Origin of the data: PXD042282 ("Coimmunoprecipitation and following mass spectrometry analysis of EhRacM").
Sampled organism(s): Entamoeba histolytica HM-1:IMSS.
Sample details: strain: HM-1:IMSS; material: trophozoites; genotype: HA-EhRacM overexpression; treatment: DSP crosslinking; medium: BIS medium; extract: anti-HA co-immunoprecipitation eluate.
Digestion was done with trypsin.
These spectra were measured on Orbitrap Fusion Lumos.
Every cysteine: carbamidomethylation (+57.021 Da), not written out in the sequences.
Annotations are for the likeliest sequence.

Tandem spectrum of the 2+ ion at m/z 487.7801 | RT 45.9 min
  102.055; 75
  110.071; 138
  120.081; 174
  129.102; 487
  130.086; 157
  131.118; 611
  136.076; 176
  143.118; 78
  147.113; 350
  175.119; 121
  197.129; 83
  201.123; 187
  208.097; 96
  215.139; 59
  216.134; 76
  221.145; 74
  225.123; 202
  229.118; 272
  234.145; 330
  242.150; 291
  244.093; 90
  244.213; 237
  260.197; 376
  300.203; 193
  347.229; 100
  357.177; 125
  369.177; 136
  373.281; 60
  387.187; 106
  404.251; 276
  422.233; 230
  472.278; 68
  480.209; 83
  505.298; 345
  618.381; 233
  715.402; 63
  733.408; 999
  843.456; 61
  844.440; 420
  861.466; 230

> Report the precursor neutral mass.
That works out to 973.546 Da: (m/z − 1.00728) × 2.

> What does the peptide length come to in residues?
Number of residues: 9.

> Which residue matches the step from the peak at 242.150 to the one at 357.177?
The peaks are 115.027 apart, matching aspartate (D) with residue mass 115.027.

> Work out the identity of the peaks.
y7+ 733.41 | y1-H2O+ 129.10 | y8-NH3+ 844.44 | y1+ 147.11 | y5+ 505.30 | y2+ 234.15 | b2+ 242.15 | y4+ 404.25 | internal DL 229.12 | y6+ 618.38 | y8+ 861.47 | y8-H2O++ 422.23 | b2-NH3+ 225.12 | internal LS 201.12 | y1-NH3+ 130.09 | b3+ 357.18 | internal DLTG 387.19 | y3+ 347.23 | internal QD 244.09 | internal LT-H2O 197.13 | y2-H2O+ 216.13 | y7-H2O+ 715.40 | y8-H2O+ 843.46 | internal LT 215.14

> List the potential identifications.
1) LQDLTGLSK 99%

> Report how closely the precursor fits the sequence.
The calculated m/z is 487.7795, so the error is +1.3 ppm.